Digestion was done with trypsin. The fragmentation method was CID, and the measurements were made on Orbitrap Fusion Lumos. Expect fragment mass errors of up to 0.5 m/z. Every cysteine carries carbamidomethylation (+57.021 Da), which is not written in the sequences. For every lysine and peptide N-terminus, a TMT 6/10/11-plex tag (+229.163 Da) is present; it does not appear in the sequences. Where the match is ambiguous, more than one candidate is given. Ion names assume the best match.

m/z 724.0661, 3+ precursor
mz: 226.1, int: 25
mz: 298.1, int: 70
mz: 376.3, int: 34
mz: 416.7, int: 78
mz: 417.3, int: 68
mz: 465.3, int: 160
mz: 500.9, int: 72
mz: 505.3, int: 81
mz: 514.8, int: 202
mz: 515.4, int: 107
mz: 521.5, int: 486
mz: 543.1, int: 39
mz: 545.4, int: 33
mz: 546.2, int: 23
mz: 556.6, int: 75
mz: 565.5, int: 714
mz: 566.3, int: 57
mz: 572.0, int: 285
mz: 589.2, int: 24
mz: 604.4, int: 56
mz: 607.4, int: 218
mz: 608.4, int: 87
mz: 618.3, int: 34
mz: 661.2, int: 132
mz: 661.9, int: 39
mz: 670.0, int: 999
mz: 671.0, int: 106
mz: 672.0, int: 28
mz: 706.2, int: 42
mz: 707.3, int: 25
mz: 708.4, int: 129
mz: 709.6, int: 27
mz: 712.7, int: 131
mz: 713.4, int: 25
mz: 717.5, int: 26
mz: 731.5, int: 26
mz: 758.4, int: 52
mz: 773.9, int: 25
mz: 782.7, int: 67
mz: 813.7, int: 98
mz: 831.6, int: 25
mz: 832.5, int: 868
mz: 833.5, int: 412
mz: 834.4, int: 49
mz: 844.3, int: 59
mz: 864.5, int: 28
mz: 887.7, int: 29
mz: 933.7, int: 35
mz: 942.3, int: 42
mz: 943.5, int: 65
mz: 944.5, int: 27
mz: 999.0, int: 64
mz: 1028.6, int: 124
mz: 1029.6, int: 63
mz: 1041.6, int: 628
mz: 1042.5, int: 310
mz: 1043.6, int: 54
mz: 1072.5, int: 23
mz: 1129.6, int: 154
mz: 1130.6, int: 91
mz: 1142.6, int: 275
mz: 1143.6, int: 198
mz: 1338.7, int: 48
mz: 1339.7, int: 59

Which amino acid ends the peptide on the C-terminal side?
That is arginine (R).

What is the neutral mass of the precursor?
2169.176 Da, which is the difference m/z − 1.00728 multiplied by 3.

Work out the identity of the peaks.
y3: 417.3
b6++: 465.3
b7++: 514.8
y8++: 521.5
y4: 545.4
b8++: 565.5
y9++: 572.0
b3: 607.4
b3 isotope: 608.4
y11-H2O++ or y11-NH3++: 661.2
y11++: 670.0
y6: 758.4
b12++: 813.7
b5: 832.5
b5 isotope: 833.5
b7: 1028.6
b7 isotope: 1029.6
y8: 1041.6
y8 isotope: 1042.5
b8: 1129.6
b8 isotope: 1130.6
y9: 1142.6
y9 isotope: 1143.6
y11: 1338.7

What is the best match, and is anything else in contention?
LTYPQPVTPWNVQELR, confident, 99%

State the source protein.
DNA-directed RNA polymerase I subunit RPA1 (POLR1A, O95602), residues 466 to 481.

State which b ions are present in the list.
b3, b5, b6, b7, b8 and b12.

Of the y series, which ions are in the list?
y3, y4, y6, y8, y9 and y11.

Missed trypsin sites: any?
None.